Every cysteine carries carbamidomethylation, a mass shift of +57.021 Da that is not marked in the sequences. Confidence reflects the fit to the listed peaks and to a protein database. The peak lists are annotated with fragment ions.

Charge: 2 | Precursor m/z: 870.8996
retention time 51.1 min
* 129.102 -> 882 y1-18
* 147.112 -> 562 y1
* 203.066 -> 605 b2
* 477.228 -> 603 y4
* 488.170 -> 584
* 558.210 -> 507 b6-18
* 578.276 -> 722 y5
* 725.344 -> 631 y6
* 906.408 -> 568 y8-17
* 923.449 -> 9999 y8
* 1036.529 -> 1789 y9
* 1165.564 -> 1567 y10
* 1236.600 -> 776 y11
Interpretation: SDSTNAEIPTFTNSEK, almost certain
Error: -0.2 ppm
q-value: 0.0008
From protein: Ribonuclease J (rnj, A0AAX1K145)
Measured neutral mass: 1739.785 Da
Cleavage: one end was not made by the enzyme
Order not shown by the fragments: S1-D2, S3-N5, P9-T10, N13-E15

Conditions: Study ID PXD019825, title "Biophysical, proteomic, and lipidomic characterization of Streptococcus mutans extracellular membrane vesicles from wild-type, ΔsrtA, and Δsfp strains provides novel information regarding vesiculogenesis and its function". The biological material was derived from Streptococcus mutans serotype C. Sample details: material: cytoplasmic membrane; medium: Terleckyj defined medium; genotype: sfp deletion. Digest: trypsin. MS used: Q Exactive HF.